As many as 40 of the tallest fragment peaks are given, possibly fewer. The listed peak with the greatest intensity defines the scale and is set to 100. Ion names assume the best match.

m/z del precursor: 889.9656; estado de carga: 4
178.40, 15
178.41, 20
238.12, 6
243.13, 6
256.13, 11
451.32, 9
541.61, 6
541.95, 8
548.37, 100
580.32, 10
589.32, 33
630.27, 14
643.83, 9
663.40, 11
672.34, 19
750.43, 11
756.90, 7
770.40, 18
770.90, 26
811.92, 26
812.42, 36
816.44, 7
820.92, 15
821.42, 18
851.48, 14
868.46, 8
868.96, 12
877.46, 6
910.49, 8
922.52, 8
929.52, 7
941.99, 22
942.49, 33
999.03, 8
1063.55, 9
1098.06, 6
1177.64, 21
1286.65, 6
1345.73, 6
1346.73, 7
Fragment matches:
- 238.12: internal SPA-H2O
- 243.13: internal IE
- 256.13: internal SPA
- 451.32: y1
- 548.37: y2
- 589.32: y9++
- 643.83: b8++
- 663.40: y3
- 672.34: b9++
- 750.43: y4
- 770.40: b11++
- 770.90: b11++ M+1
- 811.92: b12-H2O++
- 812.42: b12-H2O++ M+1
- 816.44: b4
- 820.92: b12++
- 821.42: b12++ M+1
- 851.48: y5
- 868.46: b13-H2O++
- 868.96: b13-H2O++ M+1
- 877.46: b13++
- 922.52: y6
- 929.52: b5
- 941.99: b14++
- 942.49: b14++ M+1
- 1063.55: y8-NH3
- 1098.06: b17-NH3++
- 1177.64: y9
- 1286.65: b8
- 1345.73: y11
- 1346.73: y11 M+1
Likeliest peptide: (tmtpro)-M(ox)QVHIQNDGPVTIELESPAPGTATSDPK(tmtpro), probability 99%
Chemical formula: C141[13C]14H252N36[15N]4O52S
Explained intensity: 85%
Bond coverage: 16 of 27
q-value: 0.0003
Species: Homo sapiens
Residues whose order the peaks leave open: M1-H4, Q6-D8, P10-V11, L15-S17, P18-A19, P20-T22

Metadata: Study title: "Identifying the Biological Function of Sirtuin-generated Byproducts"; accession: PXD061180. This sample is of Homo sapiens origin. Sample conditions: strain: HCT116; material: cell lysate; extract: soluble fraction after 48-58 °C heat gradient; multiplexed treatments: water control, O-acetyl-ADP-ribose, ADP-ribose, nicotinamide, NAD, AMP (1 mM each). Proteins were subjected to digestion with trypsin. Note that the data were acquired on Orbitrap Fusion Lumos with HCD fragmentation.